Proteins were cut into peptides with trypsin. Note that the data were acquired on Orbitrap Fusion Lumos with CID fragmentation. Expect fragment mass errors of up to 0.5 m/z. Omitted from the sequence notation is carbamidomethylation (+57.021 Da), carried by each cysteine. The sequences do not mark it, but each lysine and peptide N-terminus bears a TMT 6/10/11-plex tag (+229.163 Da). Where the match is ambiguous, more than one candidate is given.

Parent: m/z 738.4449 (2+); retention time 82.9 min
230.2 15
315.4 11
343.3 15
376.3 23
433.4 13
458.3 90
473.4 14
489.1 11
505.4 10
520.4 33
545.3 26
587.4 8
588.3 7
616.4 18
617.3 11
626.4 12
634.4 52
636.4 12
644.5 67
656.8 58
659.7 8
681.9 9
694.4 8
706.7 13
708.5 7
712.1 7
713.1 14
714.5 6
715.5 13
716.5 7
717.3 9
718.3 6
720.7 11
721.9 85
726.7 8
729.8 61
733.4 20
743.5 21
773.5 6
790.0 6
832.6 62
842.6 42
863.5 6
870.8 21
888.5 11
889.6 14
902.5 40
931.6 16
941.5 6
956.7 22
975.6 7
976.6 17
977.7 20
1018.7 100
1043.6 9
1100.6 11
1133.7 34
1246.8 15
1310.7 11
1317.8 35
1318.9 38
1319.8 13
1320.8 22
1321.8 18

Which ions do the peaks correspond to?
y1 at 376.3 | y2 at 433.4 | y3 at 520.4 | y4 at 634.4 | y5 at 733.4 | y6 at 832.6 | y7 at 931.6 | y8 at 1018.7 | y9 at 1133.7 | b1 at 343.3 | b2 at 458.3 | b3 at 545.3 | b4 at 644.5 | b5 at 743.5 | b6 at 842.6 | b7 at 956.7 | b8 at 1043.6 | b9 at 1100.6 | b4-H2O at 626.4 | a1 at 315.4 | a4 or y4-H2O at 616.4 | y5-H2O or a5 at 715.5 | precursor-H2O++ at 729.8

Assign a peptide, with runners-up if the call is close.
1) LDSVVVNSGK (very high)